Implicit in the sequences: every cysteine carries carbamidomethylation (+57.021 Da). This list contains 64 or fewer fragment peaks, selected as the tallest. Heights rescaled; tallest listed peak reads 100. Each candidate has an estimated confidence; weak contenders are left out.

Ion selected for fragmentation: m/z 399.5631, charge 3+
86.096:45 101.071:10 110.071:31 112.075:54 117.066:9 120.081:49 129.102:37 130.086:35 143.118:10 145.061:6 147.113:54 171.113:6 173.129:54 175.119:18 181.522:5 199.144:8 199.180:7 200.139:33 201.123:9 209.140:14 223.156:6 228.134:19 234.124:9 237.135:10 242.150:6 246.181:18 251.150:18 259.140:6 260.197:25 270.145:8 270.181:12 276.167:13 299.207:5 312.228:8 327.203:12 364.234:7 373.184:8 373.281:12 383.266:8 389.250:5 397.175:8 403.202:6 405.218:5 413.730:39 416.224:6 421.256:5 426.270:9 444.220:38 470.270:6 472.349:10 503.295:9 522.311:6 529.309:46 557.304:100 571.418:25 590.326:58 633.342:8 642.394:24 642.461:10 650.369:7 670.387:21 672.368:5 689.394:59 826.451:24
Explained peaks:
175.119  y1 +R
276.167  y2 +T
389.250  y3 +I
503.295  y4 +N
590.326  y5 +S
689.394  y6 +V
826.451  y7 +H
413.730  y7++
470.270  y8++ +L
145.061  b2 +SG
259.140  y2-NH3
672.368  y6-NH3
405.218  y7-NH3++
117.066  a2
364.234  internal LLH
421.256  internal GLLH
86.096  Imm-L/I
110.071  Imm-H
Proposed peptide: SGLLHVSNITR
Confidence in the match: 0.99
Elemental formula: C51H89N17O16 | Calculated monoisotopic mass: 1195.6673 Da | Error: +0.1 ppm | Share of listed intensity explained: 28% | From protein: S1 motif domain-containing protein (KIW84_065128, A0A9D4WEK3) | Species: Pisum sativum

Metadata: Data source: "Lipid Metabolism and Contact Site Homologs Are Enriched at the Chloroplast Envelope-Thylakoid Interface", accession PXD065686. The sample derives from Lathyrus oleraceus. The sample: material: chloroplast membrane fraction; extract: sucrose gradient membrane fraction, in-gel tryptic digest. Digested with trypsin. The data come from Orbitrap Eclipse.